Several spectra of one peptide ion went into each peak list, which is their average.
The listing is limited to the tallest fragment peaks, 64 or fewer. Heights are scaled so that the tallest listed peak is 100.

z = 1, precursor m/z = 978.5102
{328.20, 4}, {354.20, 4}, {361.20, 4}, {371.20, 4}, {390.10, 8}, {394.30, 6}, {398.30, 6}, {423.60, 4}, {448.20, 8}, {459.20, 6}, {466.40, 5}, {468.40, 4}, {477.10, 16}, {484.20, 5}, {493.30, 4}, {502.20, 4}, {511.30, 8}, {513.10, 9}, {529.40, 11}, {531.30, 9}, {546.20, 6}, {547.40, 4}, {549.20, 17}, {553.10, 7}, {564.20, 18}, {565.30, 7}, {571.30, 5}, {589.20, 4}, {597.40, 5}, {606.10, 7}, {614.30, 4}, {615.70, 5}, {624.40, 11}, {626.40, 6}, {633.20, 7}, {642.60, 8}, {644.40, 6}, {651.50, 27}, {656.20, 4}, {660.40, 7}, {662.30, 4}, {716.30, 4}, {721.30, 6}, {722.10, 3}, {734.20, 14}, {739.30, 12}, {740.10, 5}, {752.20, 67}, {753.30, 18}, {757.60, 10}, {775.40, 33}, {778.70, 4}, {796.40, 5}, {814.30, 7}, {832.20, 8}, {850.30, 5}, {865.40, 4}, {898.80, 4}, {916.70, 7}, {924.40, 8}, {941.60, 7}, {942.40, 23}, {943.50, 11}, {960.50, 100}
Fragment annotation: 390.10: y4+ | 477.10: y5+ | 564.20: y6+ | 565.30: y6+ 13C | 734.20: y8-H2O+ | 752.20: y8+ | 753.30: y8+ 13C | 775.40: b8+ | 832.20: b9+ | 960.50: precursor-H2O+
Candidates:
#1 LITSSSADGK: almost certain, 99%
Theoretical neutral mass: 977.5029 Da
Bond coverage: 6 of 9
Protein: Esterase FrsA (frsA, P04335)
Order not fixed by the main ion series: T3-S4, A7-D8

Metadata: The sample derives from Escherichia coli. Acquired with CID fragmentation. The fragment scans are low resolution (about ±0.5 m/z).